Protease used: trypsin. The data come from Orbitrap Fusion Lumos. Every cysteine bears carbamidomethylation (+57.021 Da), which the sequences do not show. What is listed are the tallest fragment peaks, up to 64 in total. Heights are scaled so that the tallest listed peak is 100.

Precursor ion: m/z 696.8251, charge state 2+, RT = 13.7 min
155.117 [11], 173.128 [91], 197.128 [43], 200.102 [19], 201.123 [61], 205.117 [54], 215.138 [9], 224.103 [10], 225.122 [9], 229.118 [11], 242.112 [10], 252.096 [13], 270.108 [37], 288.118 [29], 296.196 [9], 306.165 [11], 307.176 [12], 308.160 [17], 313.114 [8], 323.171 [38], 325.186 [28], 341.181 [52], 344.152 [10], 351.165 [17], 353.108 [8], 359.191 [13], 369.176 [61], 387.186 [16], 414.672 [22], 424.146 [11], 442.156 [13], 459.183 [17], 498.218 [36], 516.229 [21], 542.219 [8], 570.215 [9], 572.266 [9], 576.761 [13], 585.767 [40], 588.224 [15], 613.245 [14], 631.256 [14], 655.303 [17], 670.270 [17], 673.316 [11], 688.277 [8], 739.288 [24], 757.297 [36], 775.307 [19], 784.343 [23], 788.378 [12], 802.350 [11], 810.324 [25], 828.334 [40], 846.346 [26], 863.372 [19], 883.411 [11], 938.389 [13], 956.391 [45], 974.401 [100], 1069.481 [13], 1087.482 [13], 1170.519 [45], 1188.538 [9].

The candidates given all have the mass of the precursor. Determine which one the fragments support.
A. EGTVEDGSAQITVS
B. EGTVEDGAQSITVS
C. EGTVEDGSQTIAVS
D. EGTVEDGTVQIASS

Best fit: A
Matching b and y ions: 12 for A, 10 for B, 8 for C and 5 for D.

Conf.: 0.99
Assignments:
173.13: TV-CO internal
197.13: IT-H2O internal
200.10: AQ internal
201.12: TV internal
205.12: y2
215.14: IT internal
229.12: VE internal
270.11: b3-H2O
288.12: b3
306.17: y3
359.19: a4
369.18: b4-H2O
387.19: b4
498.22: b5-H2O
516.23: b5
613.25: b6-H2O
631.26: b6
670.27: b7-H2O
688.28: b7
757.30: b8-H2O
775.31: b8
828.33: b9-H2O
846.35: b9
956.39: b10-H2O
974.40: b10
1069.48: b11-H2O
1087.48: b11
1170.52: b12-H2O
1188.54: b12